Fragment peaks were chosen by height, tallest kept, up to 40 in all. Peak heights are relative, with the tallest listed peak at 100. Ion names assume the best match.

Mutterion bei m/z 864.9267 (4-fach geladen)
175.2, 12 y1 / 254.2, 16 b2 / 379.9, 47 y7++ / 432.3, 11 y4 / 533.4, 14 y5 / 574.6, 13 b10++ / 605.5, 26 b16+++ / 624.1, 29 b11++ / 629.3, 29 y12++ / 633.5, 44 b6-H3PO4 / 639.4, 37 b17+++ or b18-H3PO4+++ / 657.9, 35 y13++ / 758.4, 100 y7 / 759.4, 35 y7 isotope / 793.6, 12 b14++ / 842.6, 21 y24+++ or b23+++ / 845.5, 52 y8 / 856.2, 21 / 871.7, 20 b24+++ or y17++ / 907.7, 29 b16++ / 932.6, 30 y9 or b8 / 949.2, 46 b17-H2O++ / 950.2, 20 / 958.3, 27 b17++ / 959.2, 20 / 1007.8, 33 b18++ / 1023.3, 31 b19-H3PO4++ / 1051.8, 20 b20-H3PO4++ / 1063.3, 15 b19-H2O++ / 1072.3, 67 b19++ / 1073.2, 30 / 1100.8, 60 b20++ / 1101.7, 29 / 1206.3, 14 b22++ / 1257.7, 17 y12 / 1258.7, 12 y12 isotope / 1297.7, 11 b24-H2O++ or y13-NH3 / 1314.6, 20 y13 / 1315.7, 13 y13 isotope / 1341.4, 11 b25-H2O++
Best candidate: RPRS[+79.9663]PGSNSKVPEIEVTVEGPNNSSPQTSAVR
Certainty: more likely than not, 65%
Runners-up: RPRSPGSNS[+79.9663]KVPEIEVTVEGPNNSSPQTSAVR, less likely, 15%; RPRSPGS[+79.9663]NSKVPEIEVTVEGPNNSSPQTSAVR, less likely, 15%
Too few site-determining ions to place the modification firmly.
Source protein: General transcription factor II-I (Gtf2i, Q9ESZ8) | Residues: 671-702 | Protein's organism: Mus musculus | Observed mass: 3455.678 Da

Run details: The sample material stems from Mus musculus. Sample details: strain: TX1072 female embryonic stem cell line or derived clone; material: embryonic stem cell nuclear extract; extract: anti-FLAG immunoprecipitation, on-bead digest. Enzymatic digestion was performed using trypsin. Recorded with HCD fragmentation (instrument: Orbitrap Fusion). The fragment scans are low resolution (about ±0.5 m/z).